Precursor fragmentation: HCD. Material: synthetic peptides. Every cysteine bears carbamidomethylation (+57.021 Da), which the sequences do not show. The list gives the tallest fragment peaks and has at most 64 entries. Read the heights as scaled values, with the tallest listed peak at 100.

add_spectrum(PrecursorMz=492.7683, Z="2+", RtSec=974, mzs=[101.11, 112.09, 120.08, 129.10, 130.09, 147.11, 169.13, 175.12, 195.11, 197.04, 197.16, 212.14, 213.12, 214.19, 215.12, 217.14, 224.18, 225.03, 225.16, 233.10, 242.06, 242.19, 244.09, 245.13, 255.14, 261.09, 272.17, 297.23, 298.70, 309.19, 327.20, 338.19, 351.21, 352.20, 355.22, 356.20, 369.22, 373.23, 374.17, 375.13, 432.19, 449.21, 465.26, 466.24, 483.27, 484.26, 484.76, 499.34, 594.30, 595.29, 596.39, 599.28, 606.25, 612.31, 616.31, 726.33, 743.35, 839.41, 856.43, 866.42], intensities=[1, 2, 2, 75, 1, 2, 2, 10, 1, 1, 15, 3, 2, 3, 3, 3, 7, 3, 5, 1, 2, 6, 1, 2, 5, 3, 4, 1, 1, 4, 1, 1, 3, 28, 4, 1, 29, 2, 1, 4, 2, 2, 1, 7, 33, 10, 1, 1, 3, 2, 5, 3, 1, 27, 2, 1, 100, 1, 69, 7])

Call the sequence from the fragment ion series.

Neutral mass 983.522 Da (precursor m/z 492.7683, 2+).

Stepping through the y ions from the C-terminus, beginning from water plus a proton (19.018):
y1 175.12: +156.10 = R
y2 272.17: +97.05 = P
y3 369.22: +97.05 = P
y4 483.27: +114.05 = N
y5 612.31: +129.04 = E
y6 743.35: +131.04 = M
y7 856.43: +113.08 = L/I
Spacing between the final y ion and MH+: 128.10 = K

b ladder, starting at 1.007 for a proton, read from the N-terminus:
b2 242.19: +241.18 = possibly K + L/I
b3 373.23: +131.04 = M
b5 616.31: +243.08 = possibly D + Q, or E + N
From the last b ion to the whole peptide (MH+, less water): 350.21 = a gap that this step does not resolve

So the match is KLMENPPR, and its mass works out to 983.522 Da. Caveat: nothing in these steps tells L from I.

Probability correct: 99%
Peak annotations: y1 at 175.12, y2 at 272.17, y3 at 369.22, y4 at 483.27, y5 at 612.31, y6 at 743.35, y7 at 856.43, b2 at 242.19, b3 at 373.23, b5 at 616.31, y2-17 at 255.14, y3-18 at 351.21, y3-17 at 352.20, y4-18 at 465.26, y4-17 at 466.24, y5-18 at 594.30, y5-17 at 595.29, y6-17 at 726.33, y7-17 at 839.41, b2-18 at 224.18, b2-17 at 225.16, b3-18 at 355.22, b3-17 at 356.20, b5-17 at 599.28, a1 at 101.11, a2 at 214.19, int(PP) at 195.11, int(LM-28) at 217.14, int(ME-28) at 233.10, int(EN) at 244.09, int(LM) at 245.13, int(ME) at 261.09, int(LME) at 374.17, int(MEN) at 375.13, Imm-R-17 at 112.09